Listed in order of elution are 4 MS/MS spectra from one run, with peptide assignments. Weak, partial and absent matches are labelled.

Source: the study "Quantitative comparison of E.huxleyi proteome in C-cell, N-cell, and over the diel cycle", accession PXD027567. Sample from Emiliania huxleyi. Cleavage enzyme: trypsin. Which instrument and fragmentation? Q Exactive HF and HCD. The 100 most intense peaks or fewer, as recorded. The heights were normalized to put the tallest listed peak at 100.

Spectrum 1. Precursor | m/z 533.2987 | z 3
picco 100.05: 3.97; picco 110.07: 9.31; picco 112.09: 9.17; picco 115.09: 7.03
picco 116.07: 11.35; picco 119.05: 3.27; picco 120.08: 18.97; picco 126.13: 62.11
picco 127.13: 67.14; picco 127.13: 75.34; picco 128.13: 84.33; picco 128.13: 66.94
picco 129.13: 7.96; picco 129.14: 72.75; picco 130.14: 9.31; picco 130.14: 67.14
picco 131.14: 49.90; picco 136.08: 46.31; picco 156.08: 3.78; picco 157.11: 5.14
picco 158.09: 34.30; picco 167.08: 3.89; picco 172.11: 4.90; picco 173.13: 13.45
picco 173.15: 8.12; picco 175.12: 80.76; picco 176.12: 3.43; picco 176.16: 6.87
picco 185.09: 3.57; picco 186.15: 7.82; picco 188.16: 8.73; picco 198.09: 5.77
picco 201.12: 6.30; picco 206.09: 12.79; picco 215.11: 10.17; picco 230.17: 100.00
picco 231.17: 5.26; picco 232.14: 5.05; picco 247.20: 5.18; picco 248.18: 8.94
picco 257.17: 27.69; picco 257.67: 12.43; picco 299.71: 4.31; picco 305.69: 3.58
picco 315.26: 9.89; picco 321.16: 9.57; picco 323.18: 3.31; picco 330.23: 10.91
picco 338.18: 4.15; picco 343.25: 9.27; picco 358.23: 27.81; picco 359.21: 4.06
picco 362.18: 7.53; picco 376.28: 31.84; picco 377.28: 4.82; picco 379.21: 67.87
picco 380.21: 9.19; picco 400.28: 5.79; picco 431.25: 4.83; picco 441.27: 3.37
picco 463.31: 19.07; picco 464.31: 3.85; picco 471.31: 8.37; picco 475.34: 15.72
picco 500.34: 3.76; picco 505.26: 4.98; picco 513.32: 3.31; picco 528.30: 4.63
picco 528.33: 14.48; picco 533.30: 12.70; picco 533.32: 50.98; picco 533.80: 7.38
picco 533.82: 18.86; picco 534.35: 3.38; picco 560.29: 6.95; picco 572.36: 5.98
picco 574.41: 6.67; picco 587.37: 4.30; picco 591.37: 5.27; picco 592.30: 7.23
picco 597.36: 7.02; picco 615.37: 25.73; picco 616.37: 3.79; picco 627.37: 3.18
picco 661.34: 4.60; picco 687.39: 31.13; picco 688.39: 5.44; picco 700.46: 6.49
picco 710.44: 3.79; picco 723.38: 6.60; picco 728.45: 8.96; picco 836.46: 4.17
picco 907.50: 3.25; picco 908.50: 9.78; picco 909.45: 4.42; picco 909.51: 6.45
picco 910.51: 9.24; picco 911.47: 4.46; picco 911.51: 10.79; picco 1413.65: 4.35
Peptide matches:
1. [TMT6plex]-M[Oxidation]AGSVSLDGASK[TMT6plex] isolated at M+1 | 55%
Neutral mass: 1596.874 Da (M+1 peak)
Peak assignments:
reporter ion	126.13
reporter ion	127.13
reporter ion	127.13
reporter ion	128.13
reporter ion	128.13
reporter ion	129.13
reporter ion	129.14
reporter ion	130.14
reporter ion	130.14
reporter ion	131.14
tag ion	230.17
tag ion isotope	231.17
y1+	376.28
y1+ isotope	377.28
b3-CH4SO+	441.27
y2+	463.31
y2+ isotope	464.31
b3+	505.26
b4-CH4SO+	528.30
y4+	591.37
b4+	592.30
b5-CH4SO+	627.37

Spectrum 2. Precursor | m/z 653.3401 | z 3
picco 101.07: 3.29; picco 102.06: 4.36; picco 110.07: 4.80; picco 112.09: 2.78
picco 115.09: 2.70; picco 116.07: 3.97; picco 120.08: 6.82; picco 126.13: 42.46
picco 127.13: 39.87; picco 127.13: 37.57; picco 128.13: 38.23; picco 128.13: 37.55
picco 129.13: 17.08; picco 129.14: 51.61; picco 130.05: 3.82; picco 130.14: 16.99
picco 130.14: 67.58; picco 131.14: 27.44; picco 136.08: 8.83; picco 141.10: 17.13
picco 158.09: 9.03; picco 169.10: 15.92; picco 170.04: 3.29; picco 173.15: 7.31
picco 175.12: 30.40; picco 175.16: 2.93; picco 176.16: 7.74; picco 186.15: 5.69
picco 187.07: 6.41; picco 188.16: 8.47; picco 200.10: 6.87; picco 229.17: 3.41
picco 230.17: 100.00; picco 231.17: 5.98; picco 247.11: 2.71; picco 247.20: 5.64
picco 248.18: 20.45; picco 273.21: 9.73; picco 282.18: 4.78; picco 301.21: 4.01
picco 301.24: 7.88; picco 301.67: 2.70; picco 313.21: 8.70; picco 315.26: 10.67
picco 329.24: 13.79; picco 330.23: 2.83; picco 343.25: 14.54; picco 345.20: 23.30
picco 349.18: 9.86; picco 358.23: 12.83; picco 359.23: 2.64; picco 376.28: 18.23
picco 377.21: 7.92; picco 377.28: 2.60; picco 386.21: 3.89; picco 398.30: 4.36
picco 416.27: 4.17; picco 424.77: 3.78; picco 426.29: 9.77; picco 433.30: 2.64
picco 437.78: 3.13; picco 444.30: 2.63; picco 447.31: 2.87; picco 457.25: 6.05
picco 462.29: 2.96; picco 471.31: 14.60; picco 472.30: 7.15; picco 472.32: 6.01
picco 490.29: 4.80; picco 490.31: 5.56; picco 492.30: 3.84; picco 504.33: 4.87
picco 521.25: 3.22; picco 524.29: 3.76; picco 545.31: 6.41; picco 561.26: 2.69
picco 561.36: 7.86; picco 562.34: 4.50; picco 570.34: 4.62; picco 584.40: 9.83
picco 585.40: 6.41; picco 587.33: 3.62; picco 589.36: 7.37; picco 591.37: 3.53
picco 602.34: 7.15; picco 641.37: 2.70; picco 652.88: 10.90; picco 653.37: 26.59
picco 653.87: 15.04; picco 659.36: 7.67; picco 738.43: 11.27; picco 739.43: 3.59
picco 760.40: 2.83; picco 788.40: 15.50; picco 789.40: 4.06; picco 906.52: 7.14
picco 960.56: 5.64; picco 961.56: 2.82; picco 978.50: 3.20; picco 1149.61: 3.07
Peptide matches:
1. [TMT6plex]-VSEGGEAQPAPALAAGM[Oxidation]R isolated at M+1 | 99%
Share of listed intensity explained: 58% | From protein: Peptidylprolyl isomerase (EHUX00137_LOCUS47336, R1ENQ7) | Neutral mass: 1956.998 Da (M+1 peak) | Residues the ladder does not order: A7-L13, A14-M17
Peak assignments:
imm Q	101.07
imm E	102.06
imm R-NH3	112.09
reporter ion	126.13
reporter ion	127.13
reporter ion	127.13
reporter ion	128.13
reporter ion	128.13
reporter ion	129.13
reporter ion	129.14
reporter ion	130.14
reporter ion	130.14
reporter ion	131.14
y1-NH3+	158.09
y1+	175.12
tag ion	230.17
tag ion isotope	231.17
a1+	301.24
b1+	329.24
y4-CH4SO+	386.21
b2+	416.27
y5-CH4SO+	457.25
y5+	521.25
b3+	545.31
y6-CH4SO+	570.34
b4+	602.34
y7-CH4SO+	641.37
b5+	659.36
y8-CH4SO+	738.43
y8-CH4SO+ isotope	739.43
a6+	760.40
b6+	788.40
b6+ isotope	789.40
y10-CH4SO+	906.52

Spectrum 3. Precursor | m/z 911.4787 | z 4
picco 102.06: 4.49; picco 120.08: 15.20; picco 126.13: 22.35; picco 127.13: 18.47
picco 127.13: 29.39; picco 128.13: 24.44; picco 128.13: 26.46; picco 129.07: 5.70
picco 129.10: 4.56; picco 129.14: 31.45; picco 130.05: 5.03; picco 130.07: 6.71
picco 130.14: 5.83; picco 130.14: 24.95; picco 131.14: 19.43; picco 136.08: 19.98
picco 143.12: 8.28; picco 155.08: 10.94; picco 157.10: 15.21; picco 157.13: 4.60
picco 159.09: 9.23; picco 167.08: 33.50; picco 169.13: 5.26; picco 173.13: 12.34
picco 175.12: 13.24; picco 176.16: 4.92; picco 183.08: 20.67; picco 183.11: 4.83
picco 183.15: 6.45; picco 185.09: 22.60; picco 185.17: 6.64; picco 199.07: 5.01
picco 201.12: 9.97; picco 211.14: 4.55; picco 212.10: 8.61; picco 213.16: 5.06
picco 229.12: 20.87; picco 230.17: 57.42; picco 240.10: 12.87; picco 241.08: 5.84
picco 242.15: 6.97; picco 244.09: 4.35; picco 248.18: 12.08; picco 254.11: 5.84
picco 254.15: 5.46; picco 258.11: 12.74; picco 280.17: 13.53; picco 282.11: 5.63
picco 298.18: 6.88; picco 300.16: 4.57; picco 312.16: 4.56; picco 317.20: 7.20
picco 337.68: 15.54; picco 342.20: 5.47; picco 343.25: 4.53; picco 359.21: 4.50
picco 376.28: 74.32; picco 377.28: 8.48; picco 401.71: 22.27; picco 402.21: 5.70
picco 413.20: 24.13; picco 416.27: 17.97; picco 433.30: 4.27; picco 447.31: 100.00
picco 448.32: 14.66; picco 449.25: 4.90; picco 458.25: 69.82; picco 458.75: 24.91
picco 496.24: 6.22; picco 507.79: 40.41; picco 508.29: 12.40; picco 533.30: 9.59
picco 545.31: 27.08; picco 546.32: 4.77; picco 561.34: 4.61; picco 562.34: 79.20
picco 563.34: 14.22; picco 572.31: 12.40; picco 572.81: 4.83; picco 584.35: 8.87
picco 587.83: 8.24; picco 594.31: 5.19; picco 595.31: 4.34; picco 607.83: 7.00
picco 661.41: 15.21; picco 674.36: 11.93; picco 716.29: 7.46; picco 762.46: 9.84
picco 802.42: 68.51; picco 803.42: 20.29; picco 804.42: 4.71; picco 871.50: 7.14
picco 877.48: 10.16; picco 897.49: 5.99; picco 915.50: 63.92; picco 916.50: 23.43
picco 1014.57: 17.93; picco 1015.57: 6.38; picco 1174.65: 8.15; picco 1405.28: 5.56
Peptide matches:
1. [TMT6plex]-SVEEQLVEAGIAPSSSGANDPSLPSLDTVDAK[TMT6plex] isolated at M+1 | 98%
Share of listed intensity explained: 70% | From protein: V-type proton ATPase subunit a (ATPVa, R1E918) | Neutral mass: 3641.886 Da (M+1 peak) | Residues the ladder does not order: E8-L23, P24-L26
Peak assignments:
imm E	102.06
reporter ion	126.13
reporter ion	127.13
reporter ion	127.13
reporter ion	128.13
reporter ion	128.13
internal-AG	129.07
reporter ion	129.14
reporter ion	130.14
reporter ion	130.14
reporter ion	131.14
internal-PS-CO	157.10
internal-PS-H2O	167.08
internal-SL-CO	173.13
internal-SL-H2O	183.11
internal-LP-CO	183.15
internal-PS	185.09
internal-LV-CO	185.17
internal-SL	201.12
internal-LP	211.14
internal-LV	213.16
internal-VE	229.12
tag ion	230.17
internal-EQ-H2O	240.10
internal-QL	242.15
internal-EQ	258.11
internal-PSL-H2O	280.17
internal-PSL	298.18
internal-VEA	300.16
b1+	317.20
internal-LVE	342.20
y1+	376.28
y1+ isotope	377.28
internal-DPSL	413.20
b2+	416.27
y2+	447.31
y2+ isotope	448.32
b3+	545.31
b3+ isotope	546.32
y3+	562.34
y3+ isotope	563.34
y9++	587.83
y4+	661.41
b4+	674.36
y5+	762.46
b5+	802.42
b5+ isotope	803.42
b5+ 2nd isotope	804.42
y6+	877.48
b6-H2O+	897.49
b6+	915.50
b6+ isotope	916.50
b7+	1014.57
b7+ isotope	1015.57
y9+	1174.65

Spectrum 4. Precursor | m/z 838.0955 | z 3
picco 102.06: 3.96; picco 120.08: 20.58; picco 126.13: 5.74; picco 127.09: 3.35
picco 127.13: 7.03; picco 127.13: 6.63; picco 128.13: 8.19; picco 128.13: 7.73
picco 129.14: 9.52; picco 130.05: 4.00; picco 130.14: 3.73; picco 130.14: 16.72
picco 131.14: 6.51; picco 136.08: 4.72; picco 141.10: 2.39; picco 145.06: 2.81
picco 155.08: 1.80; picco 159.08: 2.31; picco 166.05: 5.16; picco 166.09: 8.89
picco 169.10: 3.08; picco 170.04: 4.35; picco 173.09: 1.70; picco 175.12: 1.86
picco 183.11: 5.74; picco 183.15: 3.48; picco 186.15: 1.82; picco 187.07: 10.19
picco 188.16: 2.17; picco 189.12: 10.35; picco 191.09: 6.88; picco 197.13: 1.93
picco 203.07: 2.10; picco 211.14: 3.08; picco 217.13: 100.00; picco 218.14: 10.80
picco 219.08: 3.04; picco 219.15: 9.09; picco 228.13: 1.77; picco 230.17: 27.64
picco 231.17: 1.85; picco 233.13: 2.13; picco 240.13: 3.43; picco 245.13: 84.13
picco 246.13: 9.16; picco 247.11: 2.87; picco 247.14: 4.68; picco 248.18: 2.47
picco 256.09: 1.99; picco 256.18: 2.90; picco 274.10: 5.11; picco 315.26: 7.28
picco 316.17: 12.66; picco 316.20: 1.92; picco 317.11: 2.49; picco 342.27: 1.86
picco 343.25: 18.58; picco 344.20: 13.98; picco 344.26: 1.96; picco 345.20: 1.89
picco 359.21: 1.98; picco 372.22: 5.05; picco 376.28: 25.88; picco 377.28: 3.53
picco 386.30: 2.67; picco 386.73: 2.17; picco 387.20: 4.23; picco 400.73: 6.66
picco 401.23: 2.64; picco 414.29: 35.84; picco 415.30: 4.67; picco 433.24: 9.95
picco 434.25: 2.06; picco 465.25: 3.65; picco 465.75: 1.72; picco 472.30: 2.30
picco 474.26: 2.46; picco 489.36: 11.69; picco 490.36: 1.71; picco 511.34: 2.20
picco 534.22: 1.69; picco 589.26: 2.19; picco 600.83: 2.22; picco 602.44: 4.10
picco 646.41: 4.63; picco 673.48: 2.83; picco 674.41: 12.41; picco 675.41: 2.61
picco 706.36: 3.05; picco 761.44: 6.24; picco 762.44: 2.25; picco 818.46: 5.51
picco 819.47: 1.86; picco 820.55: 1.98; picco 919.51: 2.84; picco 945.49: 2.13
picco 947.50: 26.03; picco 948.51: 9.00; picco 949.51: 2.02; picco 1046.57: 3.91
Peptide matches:
1. [TMT6plex]-IAPYSGEVM[Oxidation]APFAASDNLPFVA | 90%
Precursor error: +3.5 ppm | Share of listed intensity explained: 46% | From protein: Light harvesting protein (Lhcf24, R1DAV6) | Neutral mass: 2511.265 Da | Residues the ladder does not order: M9-L18, P19-F20, V21-A22
Peak assignments:
imm E	102.06
imm F	120.08
reporter ion	126.13
reporter ion	127.13
reporter ion	127.13
reporter ion	128.13
reporter ion	128.13
reporter ion	129.14
reporter ion	130.14
reporter ion	130.14
reporter ion	131.14
imm Y	136.08
y2+	189.12
tag ion	230.17
tag ion isotope	231.17
internal-SGE-H2O	256.09
internal-SGE	274.10
a1+	315.26
internal-APF	316.17
internal-SDN	317.11
b1+	343.25
internal-PFV	344.20
b1+ isotope	344.26
internal-PFV isotope	345.20
a2+	386.30
internal-APFA	387.20
b2+	414.29
b2+ isotope	415.30
y4+	433.24
y4+ isotope	434.25
b3+	511.34
internal-PYSGE	534.22
internal-PFAASD	589.26
a4+	646.41
b4+	674.41
b4+ isotope	675.41
b5+	761.44
b5+ isotope	762.44
b6+	818.46
b6+ isotope	819.47
a7+	919.51
b7+	947.50
b7+ isotope	948.51
b7+ 2nd isotope	949.51
b8+	1046.57